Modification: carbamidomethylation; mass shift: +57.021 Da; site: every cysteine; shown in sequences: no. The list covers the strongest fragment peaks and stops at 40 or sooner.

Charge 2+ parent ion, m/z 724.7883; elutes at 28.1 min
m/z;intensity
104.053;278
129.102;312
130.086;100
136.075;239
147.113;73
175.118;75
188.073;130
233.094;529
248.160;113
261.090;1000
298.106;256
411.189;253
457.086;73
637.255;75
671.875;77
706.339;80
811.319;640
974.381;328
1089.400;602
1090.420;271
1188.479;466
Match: MEVDYSSNCDTK, 99%
Intensity explained: 80% | Species: Nasonia vitripennis | Neutral mass: 1447.562 Da | Order not shown by the fragments: M1-E2, N8-D10
Fragment assignments: immonium M = 104.05; y1-H2O = 129.10; y1-NH3 = 130.09; immonium Y = 136.08; y1 = 147.11; a2 = 233.09; y2 = 248.16; b2 = 261.09; y5 = 637.26; y7 = 811.32; y8 = 974.38; y9 = 1089.40; y10 = 1188.48

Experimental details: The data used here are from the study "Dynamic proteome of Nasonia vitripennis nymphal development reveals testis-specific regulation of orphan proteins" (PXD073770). Taxonomy: Nasonia vitripennis. The proteins were cleaved with trypsin. The peptides were measured on Q Exactive HF.